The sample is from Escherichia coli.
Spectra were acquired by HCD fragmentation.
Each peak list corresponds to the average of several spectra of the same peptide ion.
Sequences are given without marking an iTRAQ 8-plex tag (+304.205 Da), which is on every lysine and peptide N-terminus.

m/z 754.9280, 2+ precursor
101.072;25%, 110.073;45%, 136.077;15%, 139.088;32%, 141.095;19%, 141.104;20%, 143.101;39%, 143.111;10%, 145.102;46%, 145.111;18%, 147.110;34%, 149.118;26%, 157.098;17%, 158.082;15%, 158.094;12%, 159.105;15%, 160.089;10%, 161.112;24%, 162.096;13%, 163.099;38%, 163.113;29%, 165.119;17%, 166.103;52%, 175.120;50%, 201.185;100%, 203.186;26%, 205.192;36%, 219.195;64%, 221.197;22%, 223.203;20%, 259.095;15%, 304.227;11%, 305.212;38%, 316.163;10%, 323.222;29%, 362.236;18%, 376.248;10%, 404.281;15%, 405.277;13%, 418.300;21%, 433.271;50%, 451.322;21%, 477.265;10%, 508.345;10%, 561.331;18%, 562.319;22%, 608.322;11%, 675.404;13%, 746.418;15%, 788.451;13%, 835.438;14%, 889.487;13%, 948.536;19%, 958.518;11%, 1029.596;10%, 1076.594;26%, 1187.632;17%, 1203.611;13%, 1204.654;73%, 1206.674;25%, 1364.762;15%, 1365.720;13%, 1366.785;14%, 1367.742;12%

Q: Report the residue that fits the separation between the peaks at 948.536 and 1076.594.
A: Taking the difference yields 128.058, in agreement with glutamine (Q), residue mass 128.059.

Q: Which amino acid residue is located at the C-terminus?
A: Arginine (R).

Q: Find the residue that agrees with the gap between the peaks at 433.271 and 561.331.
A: gap=128.060; residue=glutamine (Q); residue mass=128.059

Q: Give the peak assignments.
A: [(175.120, "y1 +R"), (608.322, "y5"), (835.438, "y7 +NL"), (948.536, "y8 +L"), (1076.594, "y9 +Q"), (433.271, "b1 +Q"), (561.331, "b2 +Q"), (788.451, "b4 +LN"), (1029.596, "b6 +LQ"), (158.094, "y1-NH3"), (316.163, "y3-NH3"), (405.277, "a1"), (746.418, "prec-NH3²⁺"), (101.072, "Imm-Q"), (305.212, "cleaved tag")]

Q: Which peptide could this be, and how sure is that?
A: {"QQLNLQFGTR": "confident"}

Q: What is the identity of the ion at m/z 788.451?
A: m/z 788.451 is labelled b4, which refers to the first 4 residues (QQLN), charge 1+.

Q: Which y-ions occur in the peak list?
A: y1, y5, y7, y8 and y9.

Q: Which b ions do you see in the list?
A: b1, b2, b4 and b6.

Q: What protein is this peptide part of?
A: DNA mismatch repair protein MutS (mutS, P23909), residues 211 to 220.